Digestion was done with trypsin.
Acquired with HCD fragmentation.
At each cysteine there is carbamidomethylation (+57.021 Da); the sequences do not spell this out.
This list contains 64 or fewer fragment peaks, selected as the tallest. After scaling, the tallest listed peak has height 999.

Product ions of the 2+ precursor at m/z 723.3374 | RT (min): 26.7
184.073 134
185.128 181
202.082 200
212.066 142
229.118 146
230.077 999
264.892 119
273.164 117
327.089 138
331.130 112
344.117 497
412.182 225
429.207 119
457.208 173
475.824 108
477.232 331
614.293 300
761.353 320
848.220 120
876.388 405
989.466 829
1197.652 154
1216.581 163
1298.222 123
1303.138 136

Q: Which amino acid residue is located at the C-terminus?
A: Lysine, i.e. K.

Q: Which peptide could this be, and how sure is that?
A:
* NDNILDFHSNEK (secure)

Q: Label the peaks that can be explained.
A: a(2) (202.082); b(2)-18 (212.066); int(LD) (229.118); b(2) (230.077); b(3)-17 (327.089); b(3) (344.117); a(4) (429.207); b(4) (457.208); y(4) (477.232); y(5) (614.293); y(6) (761.353); y(7) (876.388); y(8) (989.466); y(10) (1216.581)

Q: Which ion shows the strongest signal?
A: Ion: b(2). m/z: 230.077. Corresponds to the first 2 residues (ND), charge 1+.